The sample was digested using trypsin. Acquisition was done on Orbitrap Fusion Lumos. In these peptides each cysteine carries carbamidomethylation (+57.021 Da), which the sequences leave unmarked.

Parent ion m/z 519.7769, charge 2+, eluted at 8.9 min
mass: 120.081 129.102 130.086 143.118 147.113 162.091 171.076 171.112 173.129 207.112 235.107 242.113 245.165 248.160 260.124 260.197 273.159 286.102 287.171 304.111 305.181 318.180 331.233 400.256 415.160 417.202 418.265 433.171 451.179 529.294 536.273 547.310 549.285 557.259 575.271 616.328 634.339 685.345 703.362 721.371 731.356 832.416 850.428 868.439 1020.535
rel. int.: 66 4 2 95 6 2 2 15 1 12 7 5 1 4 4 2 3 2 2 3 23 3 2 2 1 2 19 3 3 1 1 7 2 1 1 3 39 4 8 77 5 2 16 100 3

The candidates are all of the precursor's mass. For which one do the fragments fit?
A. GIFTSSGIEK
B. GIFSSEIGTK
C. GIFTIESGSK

B fits best.

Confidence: firm
Annotated peaks:
m/z 120.081: imm. F
m/z 129.102: y1-H2O
m/z 130.086: y1-NH3
m/z 143.118: a2
m/z 147.113: y1
m/z 171.112: b2
m/z 207.112: FS-CO internal
m/z 235.107: FS internal
m/z 248.160: y2
m/z 286.102: SSE-H2O internal
m/z 287.171: y3-H2O
m/z 304.111: SSE internal
m/z 305.181: y3
m/z 318.180: b3
m/z 400.256: y4-H2O
m/z 418.265: y4
m/z 451.179: FSSE internal
m/z 529.294: y5-H2O
m/z 547.310: y5
m/z 616.328: y6-H2O
m/z 634.339: y6
m/z 703.362: y7-H2O
m/z 721.371: y7
m/z 850.428: y8-H2O
m/z 868.439: y8